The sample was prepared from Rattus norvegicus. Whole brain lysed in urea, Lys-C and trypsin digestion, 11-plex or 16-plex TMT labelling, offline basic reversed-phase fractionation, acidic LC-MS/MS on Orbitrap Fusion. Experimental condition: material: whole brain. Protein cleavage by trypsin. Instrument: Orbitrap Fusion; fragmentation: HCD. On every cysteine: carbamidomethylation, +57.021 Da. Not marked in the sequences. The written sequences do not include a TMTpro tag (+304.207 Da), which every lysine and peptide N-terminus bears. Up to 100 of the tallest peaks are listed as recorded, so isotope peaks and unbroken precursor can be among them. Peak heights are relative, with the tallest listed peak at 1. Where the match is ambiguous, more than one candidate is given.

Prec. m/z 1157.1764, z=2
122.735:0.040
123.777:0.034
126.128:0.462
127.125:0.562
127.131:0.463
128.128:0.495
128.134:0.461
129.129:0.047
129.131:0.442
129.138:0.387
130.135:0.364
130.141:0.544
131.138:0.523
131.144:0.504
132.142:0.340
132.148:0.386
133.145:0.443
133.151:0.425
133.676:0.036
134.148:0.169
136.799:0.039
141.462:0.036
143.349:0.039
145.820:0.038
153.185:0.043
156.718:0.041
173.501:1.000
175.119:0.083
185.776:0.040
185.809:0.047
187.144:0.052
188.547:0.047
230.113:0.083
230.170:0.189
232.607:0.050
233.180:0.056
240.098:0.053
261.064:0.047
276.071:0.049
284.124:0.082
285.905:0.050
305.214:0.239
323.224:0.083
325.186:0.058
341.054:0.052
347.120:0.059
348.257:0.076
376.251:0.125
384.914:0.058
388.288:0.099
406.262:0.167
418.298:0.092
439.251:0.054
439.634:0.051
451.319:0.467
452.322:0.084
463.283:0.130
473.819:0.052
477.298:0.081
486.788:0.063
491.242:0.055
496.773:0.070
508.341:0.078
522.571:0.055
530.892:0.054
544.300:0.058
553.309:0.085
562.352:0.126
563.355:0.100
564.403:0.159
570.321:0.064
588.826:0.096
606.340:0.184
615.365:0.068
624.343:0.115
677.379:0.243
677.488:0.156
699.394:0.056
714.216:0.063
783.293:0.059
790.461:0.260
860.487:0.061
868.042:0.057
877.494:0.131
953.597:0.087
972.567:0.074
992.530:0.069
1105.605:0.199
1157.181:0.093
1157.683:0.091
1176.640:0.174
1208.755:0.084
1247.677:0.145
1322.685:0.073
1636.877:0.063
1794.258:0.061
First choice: TAEALSLDAALFELIK
Posterior probability: 99%
Mods: only the fixed ones | Theoretical neutral mass: 2312.3488 Da | Precursor mass error: -4.6 ppm | Protein: Serine/threonine-protein kinase SMG1 (Smg1, A0A8I6GK52) | Protein positions: 3313-3328 | Protein's organism: Rattus norvegicus | Order not fixed by the main ion series: L7-D8, F12-E13
Explained peaks:
126.128 → reporter ion
127.125 → reporter ion
127.131 → reporter ion
128.128 → reporter ion
128.134 → reporter ion
129.129 → reporter ion
129.131 → reporter ion
129.138 → reporter ion
130.135 → reporter ion
130.141 → reporter ion
131.138 → reporter ion
131.144 → reporter ion
132.142 → reporter ion
132.148 → reporter ion
133.145 → reporter ion
133.151 → reporter ion
134.148 → reporter ion
305.214 → intact tag
406.262 → b1
451.319 → y1
452.322 → y1 isotope
477.298 → b2
564.403 → y2
606.340 → b3
677.379 → b4
677.488 → y3
790.461 → b5
877.494 → b6
953.597 → y5
972.567 → b7-H2O
1105.605 → b8
1157.181 → precursor++
1157.683 → precursor++ isotope
1176.640 → b9
1208.755 → y8
1247.677 → b10
1636.877 → b13